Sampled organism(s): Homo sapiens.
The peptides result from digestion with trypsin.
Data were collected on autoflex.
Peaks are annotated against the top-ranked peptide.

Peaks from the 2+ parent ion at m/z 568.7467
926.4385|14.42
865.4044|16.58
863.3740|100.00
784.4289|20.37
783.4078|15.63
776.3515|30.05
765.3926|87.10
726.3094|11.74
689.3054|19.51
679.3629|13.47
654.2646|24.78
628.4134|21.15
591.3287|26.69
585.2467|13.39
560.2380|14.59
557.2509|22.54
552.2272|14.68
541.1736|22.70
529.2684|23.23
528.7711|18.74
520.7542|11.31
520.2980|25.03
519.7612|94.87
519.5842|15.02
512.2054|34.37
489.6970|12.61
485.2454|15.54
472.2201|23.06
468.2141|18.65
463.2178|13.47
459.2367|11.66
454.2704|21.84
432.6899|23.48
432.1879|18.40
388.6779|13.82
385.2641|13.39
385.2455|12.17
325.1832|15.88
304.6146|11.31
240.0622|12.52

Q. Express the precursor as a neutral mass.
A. M = (m/z − 1.00728) × 2 = 1135.479 Da.

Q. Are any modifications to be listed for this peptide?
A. Yep: carbamidomethylation on C2 and phosphorylation on S6.

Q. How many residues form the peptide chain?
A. Number of residues: 9.

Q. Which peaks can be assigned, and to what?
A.
388.68: y6++
432.19: y7++
454.27: y4-H3PO4
463.22: y8-H3PO4++
512.21: y8++
519.76: prec-H3PO4++
557.25: a5
560.24: prec-NH3++
585.25: b5
591.33: y5-H3PO4
654.26: b6-H3PO4
689.31: y5
765.39: y7-H3PO4
776.35: y6
863.37: y7

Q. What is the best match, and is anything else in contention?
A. LC(cam)SSHS(ph)PLR
Probability correct: 99%